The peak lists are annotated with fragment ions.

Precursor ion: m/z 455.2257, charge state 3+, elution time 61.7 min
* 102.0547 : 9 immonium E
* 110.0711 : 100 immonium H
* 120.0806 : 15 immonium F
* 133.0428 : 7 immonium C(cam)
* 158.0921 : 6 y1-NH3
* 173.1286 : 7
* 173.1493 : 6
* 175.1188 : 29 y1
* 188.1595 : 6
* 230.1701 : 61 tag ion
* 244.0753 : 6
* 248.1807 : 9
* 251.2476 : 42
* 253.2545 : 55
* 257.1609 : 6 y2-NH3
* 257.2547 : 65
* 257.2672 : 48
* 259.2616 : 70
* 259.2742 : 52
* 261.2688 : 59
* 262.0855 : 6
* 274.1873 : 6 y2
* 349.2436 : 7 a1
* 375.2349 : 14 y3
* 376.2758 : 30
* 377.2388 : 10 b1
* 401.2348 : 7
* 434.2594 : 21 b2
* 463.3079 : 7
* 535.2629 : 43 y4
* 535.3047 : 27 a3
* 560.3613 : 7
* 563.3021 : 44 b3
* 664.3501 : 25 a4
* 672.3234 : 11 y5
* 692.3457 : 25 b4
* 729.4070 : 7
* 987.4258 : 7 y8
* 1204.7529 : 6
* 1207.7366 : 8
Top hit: [TMT6plex]-FGEEHC[Carbamidomethyl]TVR [99%]
Mods: a TMT 6/10/11-plex tag on the N-terminus and carbamidomethylation on C6 | Chemical formula: C55[13C]4H91N16[15N]O18S | Calculated monoisotopic mass: 1362.6553 Da | Explained intensity: 49% | Cleavages seen: 8 of 8 | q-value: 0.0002 | Protein match: Galectin 1 (A0A0C5Q4E5) | Position in protein: 472-480 | Taxon: Mytilus galloprovincialis

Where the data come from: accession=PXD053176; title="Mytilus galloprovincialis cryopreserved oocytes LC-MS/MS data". Taxonomy: Mytilus galloprovincialis. Sample details: material: oocytes; multiplexed conditions: seawater control, DMSO 1.5 M, ethylene glycol 1.5 M, each cryoprotectant with flash freezing or monitored slow freezing; fraction: 5. Digestion was done with trypsin. These spectra were measured on LTQ Orbitrap Elite.